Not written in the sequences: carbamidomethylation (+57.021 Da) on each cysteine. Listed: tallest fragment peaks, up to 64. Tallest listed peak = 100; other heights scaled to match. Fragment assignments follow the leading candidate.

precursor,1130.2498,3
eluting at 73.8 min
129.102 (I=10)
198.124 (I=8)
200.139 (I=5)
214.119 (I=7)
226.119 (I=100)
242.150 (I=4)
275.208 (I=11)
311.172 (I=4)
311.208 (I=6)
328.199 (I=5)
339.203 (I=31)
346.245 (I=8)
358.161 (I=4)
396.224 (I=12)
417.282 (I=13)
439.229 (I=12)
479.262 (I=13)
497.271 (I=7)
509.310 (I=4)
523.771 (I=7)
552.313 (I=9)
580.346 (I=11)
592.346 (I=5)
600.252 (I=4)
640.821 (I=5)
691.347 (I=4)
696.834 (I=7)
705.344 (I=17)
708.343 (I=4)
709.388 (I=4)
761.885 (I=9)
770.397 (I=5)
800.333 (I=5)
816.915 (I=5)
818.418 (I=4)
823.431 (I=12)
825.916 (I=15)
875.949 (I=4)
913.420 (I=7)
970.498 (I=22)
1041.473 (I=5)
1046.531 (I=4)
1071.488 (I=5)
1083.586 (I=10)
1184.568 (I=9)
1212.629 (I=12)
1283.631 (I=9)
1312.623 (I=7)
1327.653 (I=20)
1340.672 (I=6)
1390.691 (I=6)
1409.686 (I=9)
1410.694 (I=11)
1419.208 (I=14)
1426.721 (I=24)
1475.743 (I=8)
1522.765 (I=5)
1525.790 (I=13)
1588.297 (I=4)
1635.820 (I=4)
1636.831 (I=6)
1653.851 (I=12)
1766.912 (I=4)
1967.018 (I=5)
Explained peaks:
y1-18 129.102
internal-PQ-28 198.124
internal-AK 200.139
b2 214.119
internal-PQ 226.119
internal-QL 242.150
y2 275.208
b3 311.172
internal-LPQ 339.203
y3 346.245
internal-DEI 358.161
internal-PQLG 396.224
y4 417.282
b4 439.229
internal-PQLGT 497.271
b5 552.313
y5 580.346
y12-17(2+) 705.344
y6 709.388
y14-18(2+) 818.418
y7 823.431
y8 970.498
y9 1083.586
y10 1212.629
y11 1327.653
b25(2+) 1340.672
y25(2+) 1390.691
y12-17 1409.686
y26-17(2+) 1410.694
y26(2+) 1419.208
y12 1426.721
y27(2+) 1475.743
y13 1525.790
y29(2+) 1588.297
y14-17 1636.831
y14 1653.851
y17 1967.018
Top candidate: (+43.01)-GLPQLGTLGAGNHYAEIQVVDEIFNEYAAKK, probability 0.99
PTMs: carbamylation on the N-terminus; Mass error: +5.2 ppm; Protein: RNA-splicing ligase RtcB homolog (RTCB, Q9Y3I0); Protein positions: 215-245; Protein's organism: Homo sapiens; Residues whose order the peaks leave open: G1-L2, T7-Y14, A15-I17

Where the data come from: The biological material was derived from Homo sapiens. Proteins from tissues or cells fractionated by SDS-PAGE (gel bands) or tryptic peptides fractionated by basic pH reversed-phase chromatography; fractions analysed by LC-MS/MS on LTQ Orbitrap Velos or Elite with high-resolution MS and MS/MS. Proteins were subjected to digestion with trypsin. Fragmentation technique: HCD.